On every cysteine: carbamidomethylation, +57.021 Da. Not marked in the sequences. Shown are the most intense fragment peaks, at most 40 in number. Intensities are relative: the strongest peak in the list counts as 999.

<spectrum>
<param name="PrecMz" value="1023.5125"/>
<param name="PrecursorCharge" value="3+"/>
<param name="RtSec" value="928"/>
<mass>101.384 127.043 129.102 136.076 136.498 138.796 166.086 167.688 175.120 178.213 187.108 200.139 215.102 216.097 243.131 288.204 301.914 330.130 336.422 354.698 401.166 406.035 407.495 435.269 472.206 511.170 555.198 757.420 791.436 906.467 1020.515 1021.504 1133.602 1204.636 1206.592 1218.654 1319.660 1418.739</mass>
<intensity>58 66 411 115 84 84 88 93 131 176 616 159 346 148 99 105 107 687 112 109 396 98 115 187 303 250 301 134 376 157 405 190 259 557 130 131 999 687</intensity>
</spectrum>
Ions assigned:
175.120  y1+
288.204  y2+
435.269  y3+
791.436  y6+
906.467  y7+
1020.515  y8+
1133.602  y9+
1204.636  y10+
1319.660  y11+
1418.739  y12+
215.102  b2+
330.130  b3+
401.166  b4+
472.206  b5+
187.108  a2+
200.139  internal AK
136.076  Imm-Y
Candidate: DVDAAYMSKVELEAKVDALNDEINFLR (0.99)
Chemical formula: C134H214N34O46S
Calculated monoisotopic mass: 3067.5172 Da
Share of listed intensity explained: 68%
Cleavages seen: 14 of 26
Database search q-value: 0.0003
Neutral mass: 3067.516 Da

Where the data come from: The sample: material: cells. The digesting enzyme was trypsin. Recorded on Orbitrap Fusion Lumos.